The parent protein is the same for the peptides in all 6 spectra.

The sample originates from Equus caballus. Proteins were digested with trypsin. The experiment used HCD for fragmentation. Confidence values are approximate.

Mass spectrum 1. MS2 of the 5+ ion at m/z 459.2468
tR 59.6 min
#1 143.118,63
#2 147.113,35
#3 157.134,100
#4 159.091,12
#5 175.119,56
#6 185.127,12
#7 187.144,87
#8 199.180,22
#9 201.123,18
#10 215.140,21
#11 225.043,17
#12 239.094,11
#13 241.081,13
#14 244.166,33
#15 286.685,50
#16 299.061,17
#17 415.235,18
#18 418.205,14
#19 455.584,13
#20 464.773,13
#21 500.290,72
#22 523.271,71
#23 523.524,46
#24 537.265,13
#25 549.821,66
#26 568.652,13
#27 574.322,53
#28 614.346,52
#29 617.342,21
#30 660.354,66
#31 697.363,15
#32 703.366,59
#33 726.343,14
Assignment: ALEEETRVHEVAVQELRQR
How sure: secure, 99%
Identified fragments: 175.119: y_1+; 286.685: y_4++; 415.235: y_6++; 464.773: y_7++; 500.290: y_8++; 549.821: y_9++; 614.346: y_10++; 455.584: y_11+++; 574.322: y_14+++; 617.342: y_15+++; 660.354: y_16+++; 703.366: y_17+++; 185.127: b_2+; 157.134: a_2+

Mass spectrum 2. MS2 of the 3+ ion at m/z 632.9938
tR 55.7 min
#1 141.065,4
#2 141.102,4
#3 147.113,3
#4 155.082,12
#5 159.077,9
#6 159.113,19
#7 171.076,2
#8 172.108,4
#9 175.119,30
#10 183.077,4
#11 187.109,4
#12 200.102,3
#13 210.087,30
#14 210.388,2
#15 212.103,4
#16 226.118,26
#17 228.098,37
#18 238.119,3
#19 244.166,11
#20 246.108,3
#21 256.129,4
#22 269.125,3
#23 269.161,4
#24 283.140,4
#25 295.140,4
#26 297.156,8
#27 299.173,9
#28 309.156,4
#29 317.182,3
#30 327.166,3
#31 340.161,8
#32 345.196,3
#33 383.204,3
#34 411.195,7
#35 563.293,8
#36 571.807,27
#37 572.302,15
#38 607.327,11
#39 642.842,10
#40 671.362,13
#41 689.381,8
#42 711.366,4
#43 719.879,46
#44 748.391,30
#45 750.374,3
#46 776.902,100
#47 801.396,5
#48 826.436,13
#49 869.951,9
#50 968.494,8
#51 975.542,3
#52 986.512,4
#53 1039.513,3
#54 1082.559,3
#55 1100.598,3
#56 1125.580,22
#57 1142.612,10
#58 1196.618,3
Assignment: ASSVGGPGAAPQVEWTARR
How sure: secure, 99%
Identified fragments: 175.119: y_1+; 689.381: y_5+; 345.196: y_5++; 1142.612: y_9+; 571.807: y_9++; 607.327: y_10++; 642.842: y_11++; 671.362: y_12++; 719.879: y_13++; 748.391: y_14++; 776.902: y_15++; 826.436: y_16++; 869.951: y_17++; 159.077: b_2+; 246.108: b_3+; 801.396: y_6-NH3+; 1125.580: y_9-NH3+; 563.293: y_9-NH3++; 1196.618: y_10-NH3+; 711.366: y_13-NH3++; 141.065: b_2-H2O+; 228.098: b_3-H2O+; 327.166: b_4-H2O+; 155.082: int. GP; 159.113: int. SV-CO; 187.109: int. SV; 200.102: int. GAA; 212.103: int. GGP; 226.118: int. PQ; 269.125: int. GGPG; 283.140: int. GPGA; 297.156: int. APQ

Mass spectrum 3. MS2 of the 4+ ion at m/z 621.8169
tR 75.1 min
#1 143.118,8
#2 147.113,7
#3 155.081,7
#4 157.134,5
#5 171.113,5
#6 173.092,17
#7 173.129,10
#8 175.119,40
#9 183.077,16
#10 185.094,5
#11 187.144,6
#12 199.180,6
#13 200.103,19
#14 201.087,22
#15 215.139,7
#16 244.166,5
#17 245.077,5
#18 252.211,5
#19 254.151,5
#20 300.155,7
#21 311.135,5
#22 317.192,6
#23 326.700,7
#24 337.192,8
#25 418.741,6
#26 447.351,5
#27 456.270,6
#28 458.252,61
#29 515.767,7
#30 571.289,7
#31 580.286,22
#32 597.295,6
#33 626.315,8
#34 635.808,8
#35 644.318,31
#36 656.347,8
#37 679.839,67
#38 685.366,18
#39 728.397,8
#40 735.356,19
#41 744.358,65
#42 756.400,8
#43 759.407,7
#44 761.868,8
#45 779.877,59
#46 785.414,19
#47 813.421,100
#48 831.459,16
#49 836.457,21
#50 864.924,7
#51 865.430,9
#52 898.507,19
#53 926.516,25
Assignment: SLREAQAGLAEAQEDLEAERAAR
How sure: secure, 99%
Identified fragments: 175.119: y_1+; 317.192: y_3+; 337.192: y_6++; 458.252: y_8++; 515.767: y_9++; 580.286: y_10++; 644.318: y_11++; 679.839: y_12++; 744.358: y_13++; 779.877: y_14++; 864.924: y_16++; 685.366: b_6+; 756.400: b_7+; 813.421: b_8+; 926.516: b_9+; 456.270: y_4-NH3+; 656.347: y_6-NH3+; 571.289: y_10-H2O++; 635.808: y_11-NH3++; 735.356: y_13-H2O++; 173.129: a_2+; 898.507: a_9+; 143.118: int. GL-CO; 171.113: int. GL; 173.092: int. EA-CO; 183.077: int. EA-H2O; 200.103: int. AQ; 201.087: int. EA; 245.077: int. ED; 865.430: y_16++ isotope

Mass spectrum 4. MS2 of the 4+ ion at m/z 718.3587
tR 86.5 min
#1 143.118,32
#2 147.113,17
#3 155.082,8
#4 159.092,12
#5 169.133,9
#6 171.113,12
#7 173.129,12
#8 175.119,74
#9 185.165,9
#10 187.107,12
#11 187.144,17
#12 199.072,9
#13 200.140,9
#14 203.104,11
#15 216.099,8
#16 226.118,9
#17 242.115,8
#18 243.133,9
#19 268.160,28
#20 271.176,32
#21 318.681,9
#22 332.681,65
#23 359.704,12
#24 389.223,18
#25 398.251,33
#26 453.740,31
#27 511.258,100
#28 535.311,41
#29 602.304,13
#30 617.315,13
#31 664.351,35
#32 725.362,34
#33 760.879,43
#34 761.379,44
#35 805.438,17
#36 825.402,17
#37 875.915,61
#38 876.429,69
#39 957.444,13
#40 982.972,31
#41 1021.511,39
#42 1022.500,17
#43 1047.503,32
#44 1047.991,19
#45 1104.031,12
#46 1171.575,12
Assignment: RLQHELEDVTEASESMNRELNTLR
How sure: secure, 99%
Identified fragments: 175.119: y_1+; 617.315: y_10++; 725.362: y_12++; 760.879: y_13++; 825.402: y_14++; 875.915: y_15++; 982.972: y_17++; 1047.503: y_18++; 1104.031: y_19++; 398.251: b_3+; 535.311: b_4+; 268.160: b_4++; 664.351: b_5+; 332.681: b_5++; 389.223: b_6++; 453.740: b_7++; 1021.511: b_8+; 511.258: b_8++; 271.176: y_2-NH3+; 602.304: b_10-H2O++; 216.099: int. NT; 243.133: int. EL; 761.379: y_13++ isotope

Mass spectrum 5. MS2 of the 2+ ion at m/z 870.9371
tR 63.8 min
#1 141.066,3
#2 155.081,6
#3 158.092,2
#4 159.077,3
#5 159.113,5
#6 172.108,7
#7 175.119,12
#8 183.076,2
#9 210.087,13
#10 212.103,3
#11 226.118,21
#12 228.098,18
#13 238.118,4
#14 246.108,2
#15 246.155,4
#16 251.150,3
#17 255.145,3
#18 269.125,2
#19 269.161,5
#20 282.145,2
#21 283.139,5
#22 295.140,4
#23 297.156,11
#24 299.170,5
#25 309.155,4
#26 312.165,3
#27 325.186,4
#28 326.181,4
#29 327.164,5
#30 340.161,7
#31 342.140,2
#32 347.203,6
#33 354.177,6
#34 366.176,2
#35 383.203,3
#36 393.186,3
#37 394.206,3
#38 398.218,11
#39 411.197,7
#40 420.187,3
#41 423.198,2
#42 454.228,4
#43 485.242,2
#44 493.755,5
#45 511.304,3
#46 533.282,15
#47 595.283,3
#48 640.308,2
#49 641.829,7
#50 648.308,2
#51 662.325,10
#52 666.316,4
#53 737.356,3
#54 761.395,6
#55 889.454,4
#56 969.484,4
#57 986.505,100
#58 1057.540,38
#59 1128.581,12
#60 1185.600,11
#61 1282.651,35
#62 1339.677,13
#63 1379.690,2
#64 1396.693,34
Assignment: ASSVGGPGAAPQVEWTAR
How sure: secure, 99%
Identified fragments: 175.119: y_1+; 246.155: y_2+; 347.203: y_3+; 533.282: y_4+; 662.325: y_5+; 761.395: y_6+; 889.454: y_7+; 986.505: y_8+; 1057.540: y_9+; 1128.581: y_10+; 1185.600: y_11+; 1282.651: y_12+; 641.829: y_12++; 1339.677: y_13+; 1396.693: y_14+; 159.077: b_2+; 246.108: b_3+; 158.092: y_1-NH3+; 969.484: y_8-NH3+; 141.066: b_2-H2O+; 228.098: b_3-H2O+; 327.164: b_4-H2O+; 595.283: b_8-H2O+; 666.316: b_9-H2O+; 737.356: b_10-H2O+; 155.081: int. GP; 212.103: int. GGP; 226.118: int. PQ; 269.125: int. GGPG; 283.139: int. GPGA; 297.156: int. APQ; 325.186: int. PQV; 394.206: int. PGAAP; 454.228: int. PQVE; 640.308: int. PQVEW

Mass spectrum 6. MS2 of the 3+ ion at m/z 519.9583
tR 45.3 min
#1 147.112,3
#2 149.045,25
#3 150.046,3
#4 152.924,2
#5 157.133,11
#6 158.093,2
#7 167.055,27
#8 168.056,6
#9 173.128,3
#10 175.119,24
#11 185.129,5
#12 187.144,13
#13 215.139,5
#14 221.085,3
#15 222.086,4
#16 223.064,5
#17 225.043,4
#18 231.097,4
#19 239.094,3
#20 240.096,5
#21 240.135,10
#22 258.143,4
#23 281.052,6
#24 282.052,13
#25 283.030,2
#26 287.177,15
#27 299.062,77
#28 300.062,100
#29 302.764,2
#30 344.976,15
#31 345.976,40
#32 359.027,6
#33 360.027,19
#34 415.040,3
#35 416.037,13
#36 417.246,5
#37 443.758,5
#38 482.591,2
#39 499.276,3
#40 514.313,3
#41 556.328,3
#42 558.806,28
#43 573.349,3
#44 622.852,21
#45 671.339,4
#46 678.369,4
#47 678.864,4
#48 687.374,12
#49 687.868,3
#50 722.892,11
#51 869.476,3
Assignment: LAEKTEVVDRLER
How sure: secure, 99%
Identified fragments: 175.119: y_1+; 417.246: y_3+; 573.349: y_4+; 287.177: y_4++; 443.758: y_7++; 558.806: y_9++; 622.852: y_10++; 687.374: y_11++; 722.892: y_12++; 185.129: b_2+; 158.093: y_1-NH3+; 556.328: y_4-NH3+; 671.339: y_5-NH3+; 869.476: y_7-NH3+; 499.276: y_8-H2O++; 678.369: y_11-H2O++; 678.864: y_11-NH3++; 157.133: a_2+

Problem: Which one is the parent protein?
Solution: Myosin heavy chain 14 (MYH14, A0A9L0STC4).